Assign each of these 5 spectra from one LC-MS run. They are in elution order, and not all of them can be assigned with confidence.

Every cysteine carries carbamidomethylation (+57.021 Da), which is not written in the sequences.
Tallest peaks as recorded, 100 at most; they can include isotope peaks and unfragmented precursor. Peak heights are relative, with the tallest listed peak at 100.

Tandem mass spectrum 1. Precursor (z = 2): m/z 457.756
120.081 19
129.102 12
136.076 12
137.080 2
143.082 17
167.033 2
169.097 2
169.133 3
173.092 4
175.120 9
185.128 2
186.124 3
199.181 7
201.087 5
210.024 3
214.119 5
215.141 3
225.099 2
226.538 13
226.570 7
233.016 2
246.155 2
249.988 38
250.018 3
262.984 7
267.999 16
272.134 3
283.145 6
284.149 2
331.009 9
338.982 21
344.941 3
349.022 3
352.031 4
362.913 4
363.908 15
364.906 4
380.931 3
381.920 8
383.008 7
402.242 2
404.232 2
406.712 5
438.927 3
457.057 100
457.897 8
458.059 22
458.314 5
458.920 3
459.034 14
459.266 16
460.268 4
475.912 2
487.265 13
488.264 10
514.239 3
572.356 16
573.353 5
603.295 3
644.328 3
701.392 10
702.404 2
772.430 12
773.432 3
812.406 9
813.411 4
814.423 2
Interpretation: AAAELGINR
Probability correct: 99%
Chemical formula: C38H67N13O13
Observed mass: 913.497 Da
Fragment annotation:
* 143.082 = b2
* 175.120 = y1
* 186.124 = a3
* 214.119 = b3
* 272.134 = y2-NH3
* 402.242 = y3
* 572.356 = y5
* 701.392 = y6
* 772.430 = y7
* 773.432 = y7 iso1

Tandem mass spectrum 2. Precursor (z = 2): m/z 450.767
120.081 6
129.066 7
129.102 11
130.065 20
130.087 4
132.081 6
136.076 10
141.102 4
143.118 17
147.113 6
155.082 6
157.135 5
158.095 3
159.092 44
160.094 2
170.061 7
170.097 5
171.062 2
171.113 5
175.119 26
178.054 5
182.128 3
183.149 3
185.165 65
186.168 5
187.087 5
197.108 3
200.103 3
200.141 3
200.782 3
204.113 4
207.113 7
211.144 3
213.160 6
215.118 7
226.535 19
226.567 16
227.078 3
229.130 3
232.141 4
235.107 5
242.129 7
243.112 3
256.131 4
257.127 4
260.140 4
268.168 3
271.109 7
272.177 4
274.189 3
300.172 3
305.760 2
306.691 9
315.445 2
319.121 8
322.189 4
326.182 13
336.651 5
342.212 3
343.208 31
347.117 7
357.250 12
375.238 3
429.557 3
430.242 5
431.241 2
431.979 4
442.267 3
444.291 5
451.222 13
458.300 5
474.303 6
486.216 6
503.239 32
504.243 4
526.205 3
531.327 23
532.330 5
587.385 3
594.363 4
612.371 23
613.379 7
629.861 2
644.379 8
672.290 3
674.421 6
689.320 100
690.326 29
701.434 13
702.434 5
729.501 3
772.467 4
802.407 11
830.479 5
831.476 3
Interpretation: AGAGLSLVGR
Probability correct: 90%
Chemical formula: C38H69N13O12
Observed mass: 899.519 Da
Fragment annotation:
* 129.066 = b2
* 158.095 = y1-NH3
* 175.119 = y1
* 200.103 = b3
* 215.118 = y2-NH3
* 229.130 = a4
* 232.141 = y2
* 257.127 = b4
* 342.212 = y7-H2O^2
* 444.291 = y4
* 531.327 = y5
* 532.330 = y5 iso1
* 701.434 = y7
* 702.434 = y7 iso1
* 772.467 = y8
Looks chimeric with: VIWCPAR (2+), giving b2 213.160, y3 343.208, y4 503.239, y5 689.320, y6 802.407

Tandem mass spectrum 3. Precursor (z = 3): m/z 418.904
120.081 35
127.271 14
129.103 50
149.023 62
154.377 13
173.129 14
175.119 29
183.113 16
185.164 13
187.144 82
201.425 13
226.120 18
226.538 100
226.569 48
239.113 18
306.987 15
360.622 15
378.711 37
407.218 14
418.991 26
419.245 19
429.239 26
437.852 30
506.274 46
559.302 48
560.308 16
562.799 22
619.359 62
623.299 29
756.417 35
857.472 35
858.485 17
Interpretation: LNGITHITVMR
Probability correct: 99%
Chemical formula: C54H95N17O15S
Source protein: Cytochrome P450 (FOMPIDRAFT_132141, S8F2E8)
Observed mass: 1253.690 Da
Fragment annotation:
* 175.119 = y1
* 378.711 = y6^2
* 429.239 = y7^2
* 506.274 = y4
* 562.799 = y10-NH3^2
* 619.359 = y5
* 756.417 = y6
* 857.472 = y7

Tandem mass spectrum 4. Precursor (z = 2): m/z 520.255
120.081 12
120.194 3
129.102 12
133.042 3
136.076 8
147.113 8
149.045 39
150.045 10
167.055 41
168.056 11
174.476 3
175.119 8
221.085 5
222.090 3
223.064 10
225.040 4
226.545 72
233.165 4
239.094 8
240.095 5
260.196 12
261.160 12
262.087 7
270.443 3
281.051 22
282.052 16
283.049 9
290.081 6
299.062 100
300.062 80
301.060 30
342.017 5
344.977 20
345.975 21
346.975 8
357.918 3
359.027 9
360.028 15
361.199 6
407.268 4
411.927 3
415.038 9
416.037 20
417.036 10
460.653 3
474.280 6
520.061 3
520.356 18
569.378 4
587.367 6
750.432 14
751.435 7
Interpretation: CEYLIWR
Probability correct: 45%
Close rivals: CEYLLWR - 45%
The sequence fits with Ile and with Leu.
Observed mass: 1038.495 Da
Fragment annotation (top candidate):
* 133.042 = a1
* 136.076 = imm(Y)
* 175.119 = y1
* 262.087 = a2
* 290.081 = b2
* 361.199 = y2
* 474.280 = y3
* 587.367 = y4
* 750.432 = y5
* 751.435 = y5 iso1

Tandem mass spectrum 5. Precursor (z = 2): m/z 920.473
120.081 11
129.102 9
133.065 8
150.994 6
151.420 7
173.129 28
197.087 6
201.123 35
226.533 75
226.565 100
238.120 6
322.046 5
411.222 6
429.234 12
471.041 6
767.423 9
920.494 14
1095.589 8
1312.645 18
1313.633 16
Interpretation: TVLDVGCGTGILSMFAAK
Probability correct: 90%
Chemical formula: C80H134N20O25S2
Observed mass: 1838.931 Da
Fragment annotation:
* 120.081 = imm(F)
* 129.102 = y1-H2O
* 173.129 = a2
* 201.123 = b2
* 411.222 = b4-H2O
* 429.234 = b4
* 767.423 = y7
* 1095.589 = y11
* 1312.645 = y13

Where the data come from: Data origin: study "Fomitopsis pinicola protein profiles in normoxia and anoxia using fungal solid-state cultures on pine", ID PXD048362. Sample source (organism): Fomitopsis pinicola. Digestion: trypsin. The experiment used Orbitrap Exploris 480 as its mass spectrometer.